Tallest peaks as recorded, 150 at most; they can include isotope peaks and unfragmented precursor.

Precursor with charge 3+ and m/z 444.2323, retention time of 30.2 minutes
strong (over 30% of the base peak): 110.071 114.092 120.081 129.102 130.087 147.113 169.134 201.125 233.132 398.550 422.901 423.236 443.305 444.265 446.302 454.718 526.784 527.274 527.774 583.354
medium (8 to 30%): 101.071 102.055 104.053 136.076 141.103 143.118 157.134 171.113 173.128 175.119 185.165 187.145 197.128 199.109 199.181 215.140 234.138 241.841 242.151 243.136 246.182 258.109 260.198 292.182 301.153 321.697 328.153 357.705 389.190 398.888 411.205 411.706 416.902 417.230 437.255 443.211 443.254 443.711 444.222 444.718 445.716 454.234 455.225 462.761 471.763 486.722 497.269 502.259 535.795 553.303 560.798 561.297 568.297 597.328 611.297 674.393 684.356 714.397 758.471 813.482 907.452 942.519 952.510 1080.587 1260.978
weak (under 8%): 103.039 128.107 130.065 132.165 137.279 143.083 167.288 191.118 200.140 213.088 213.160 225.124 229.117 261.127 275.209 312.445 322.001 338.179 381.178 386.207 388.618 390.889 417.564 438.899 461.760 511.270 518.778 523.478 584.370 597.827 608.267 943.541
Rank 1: M[Oxidation]IQEVMHSLVK
Estimated confidence: 99%
Alternatives: none in contention
Calculated monoisotopic mass: 1329.6785 Da | Precursor error: -2.6 ppm | Intensity explained: 42% | Organism: Homo sapiens | Neutral mass: 1329.675 Da | Order not fixed by the main ion series: M1-I2
Fragment annotation: imm(Q) 101.07; imm(E) 102.06; imm(M) 104.05; imm(H) 110.07; y1-H2O 129.10; y1-NH3 130.09; y1 147.11; y4-NH3^2 215.14; a2 233.13; a2 isotope 234.14; y2 246.18; b2 261.13; y5^2 292.18; y6^2 357.71; b3 389.19; internal-HSLV 437.26; y4 446.30; b4-CH4SO 454.23; y8-H2O^2 462.76; y8^2 471.76; b8^2 486.72; y9-H2O^2 526.78; y9-NH3^2 527.27; y9-NH3^2 isotope 527.77; y9^2 535.80; b5-CH4SO 553.30; y5 583.35; y6 714.40; y7 813.48; y8 942.52

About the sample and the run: Sampled organism(s): Homo sapiens. Digestion: trypsin. Fragment ions were generated by HCD.